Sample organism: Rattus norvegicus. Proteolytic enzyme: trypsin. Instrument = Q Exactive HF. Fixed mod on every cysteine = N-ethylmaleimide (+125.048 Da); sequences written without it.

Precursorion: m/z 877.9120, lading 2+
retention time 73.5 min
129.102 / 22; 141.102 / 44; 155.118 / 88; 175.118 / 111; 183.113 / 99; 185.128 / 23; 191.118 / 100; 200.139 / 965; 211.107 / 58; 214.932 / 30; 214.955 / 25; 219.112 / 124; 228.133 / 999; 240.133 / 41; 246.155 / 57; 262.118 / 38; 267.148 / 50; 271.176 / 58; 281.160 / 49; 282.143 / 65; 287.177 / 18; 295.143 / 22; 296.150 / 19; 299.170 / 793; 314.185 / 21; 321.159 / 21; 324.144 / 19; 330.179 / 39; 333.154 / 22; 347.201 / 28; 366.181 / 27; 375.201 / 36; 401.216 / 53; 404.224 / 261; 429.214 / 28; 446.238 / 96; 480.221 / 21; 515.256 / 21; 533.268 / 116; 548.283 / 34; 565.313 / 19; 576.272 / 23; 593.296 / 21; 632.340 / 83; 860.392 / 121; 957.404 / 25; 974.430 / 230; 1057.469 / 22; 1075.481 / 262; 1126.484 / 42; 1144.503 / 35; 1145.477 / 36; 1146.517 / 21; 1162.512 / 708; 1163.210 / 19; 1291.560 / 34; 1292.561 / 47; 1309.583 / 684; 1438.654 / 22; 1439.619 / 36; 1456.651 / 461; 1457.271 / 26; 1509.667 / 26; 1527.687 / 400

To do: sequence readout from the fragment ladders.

With a charge of 2+, the precursor at m/z 877.9120 amounts to 1753.809 Da as a neutral molecule.

Starting from water plus a proton (19.018), the y series reads from the C-terminus:
y1 175.118: +156.100 = R
y2 246.155: +71.037 = A
y3 347.201: +101.046 = T
y4 404.224: +57.023 = G
y5 533.268: +129.044 = E
y6 632.340: +99.072 = V
y7 860.392: +228.052 = C(+125.05)
y8 974.430: +114.038 = N
y9 1075.481: +101.051 = T
y10 1162.512: +87.031 = S
y11 1309.583: +147.071 = F
y12 1456.651: +147.068 = F
y13 1527.687: +71.036 = A
Last y ion to MH+: 227.13 = tentatively A + R, or L/I + N, or Q + V, order unknown

Start at 1.007 (a proton) and follow the b series from the N-terminus:
b2 228.133: +227.126 = tentatively A + R, or L/I + N, or Q + V, order unknown
b3 299.170: +71.037 = A
b4 446.238: +147.068 = F
b(n) 1509.667: +1063.429 = an open gap
Delta (MH+ - H2O - last b): 227.14 = tentatively A + R, or L/I + N, or Q + V, order unknown

Together the steps give [227.126]AFFSTNCVEGTAR, with each open stretch written as its mass.

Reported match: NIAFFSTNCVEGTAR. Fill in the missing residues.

227.126 Da is NI, whose residues add up to 227.127.
Whole peptide: calculated 1753.809 Da, measured 1753.809.

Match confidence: 0.99
Marked peaks: [(228.133, "b2"), (200.139, "a2"), (299.170, "b3"), (1162.512, "y10"), (1309.583, "y11"), (1456.651, "y12"), (1527.687, "y13"), (1075.481, "y9"), (404.224, "y4"), (974.430, "y8"), (219.112, "AF internal"), (860.392, "y7"), (533.268, "y5"), (175.118, "y1"), (191.118, "AF-CO internal"), (446.238, "b4"), (632.340, "y6"), (282.143, "b3-NH3"), (271.176, "a3"), (211.107, "b2-NH3"), (246.155, "y2"), (267.148, "FF-CO internal"), (281.160, "b3-H2O"), (1292.561, "y11-NH3"), (330.179, "y3-NH3"), (1145.477, "y10-NH3"), (1439.619, "y12-NH3"), (1144.503, "y10-H2O"), (1291.560, "y11-H2O"), (429.214, "b4-NH3"), (347.201, "y3"), (366.181, "AFF internal"), (1509.667, "b13"), (957.404, "y8-NH3"), (185.128, "IA internal"), (1057.469, "y9-H2O"), (295.143, "FF internal"), (515.256, "y5-H2O")]